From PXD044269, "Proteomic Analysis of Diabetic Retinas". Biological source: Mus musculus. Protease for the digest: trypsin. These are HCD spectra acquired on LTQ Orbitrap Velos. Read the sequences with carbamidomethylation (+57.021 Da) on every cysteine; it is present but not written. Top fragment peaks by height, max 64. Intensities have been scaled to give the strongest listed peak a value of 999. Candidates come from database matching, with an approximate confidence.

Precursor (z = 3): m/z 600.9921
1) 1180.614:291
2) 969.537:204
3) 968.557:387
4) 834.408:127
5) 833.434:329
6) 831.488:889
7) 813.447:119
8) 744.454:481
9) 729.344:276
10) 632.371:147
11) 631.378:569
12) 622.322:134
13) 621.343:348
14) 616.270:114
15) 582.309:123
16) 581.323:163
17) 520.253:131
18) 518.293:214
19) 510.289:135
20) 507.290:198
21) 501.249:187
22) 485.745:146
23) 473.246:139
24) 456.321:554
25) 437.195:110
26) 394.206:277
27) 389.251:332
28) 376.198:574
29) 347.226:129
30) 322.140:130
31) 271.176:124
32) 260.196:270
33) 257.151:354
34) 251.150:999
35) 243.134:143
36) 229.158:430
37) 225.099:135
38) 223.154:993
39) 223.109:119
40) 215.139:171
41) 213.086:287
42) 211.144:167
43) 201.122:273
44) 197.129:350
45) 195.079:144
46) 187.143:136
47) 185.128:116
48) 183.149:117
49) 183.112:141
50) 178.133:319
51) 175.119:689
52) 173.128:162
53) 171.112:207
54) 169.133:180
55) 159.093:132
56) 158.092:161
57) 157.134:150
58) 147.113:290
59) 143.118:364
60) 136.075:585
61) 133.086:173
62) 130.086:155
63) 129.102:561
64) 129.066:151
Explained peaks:
m/z 175.119: y1 +R
m/z 389.251: y3 +TL
m/z 518.293: y4 +E
m/z 631.378: y5 +I
m/z 744.454: y6 +I
m/z 831.488: y7 +S
m/z 968.557: y8 +H
m/z 1180.614: y10 +PD
m/z 251.150: b2 +HL
m/z 394.206: b3 +E(+14.02)
m/z 507.290: b4 +I
m/z 621.343: b5 +N
m/z 485.745: b8++ +PDH
m/z 158.092: y1-NH3
m/z 271.176: y2-NH3
m/z 582.309: y10-NH3++
m/z 376.198: b3-H2O
m/z 520.253: b9-H2O++
m/z 223.154: a2
m/z 173.128: int. SI-CO
m/z 183.112: int. SI-H2O
m/z 187.143: int. TL-CO
m/z 197.129: int. TL-H2O
m/z 201.122: int. SI
m/z 213.086: int. PD
m/z 215.139: int. TL
m/z 225.099: int. HS
m/z 243.134: int. IE
m/z 257.151: int. LE(+14.02)
Putative IDs: {"HLE(+14.02)INPDHSIIETLR": 0.90}
PTMs: methylation on E3 | Formula: C79H129N23O25 | Calculated monoisotopic mass: 1799.9530 Da | Error: +0.8 ppm | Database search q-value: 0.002 | Protein's organism: Mus musculus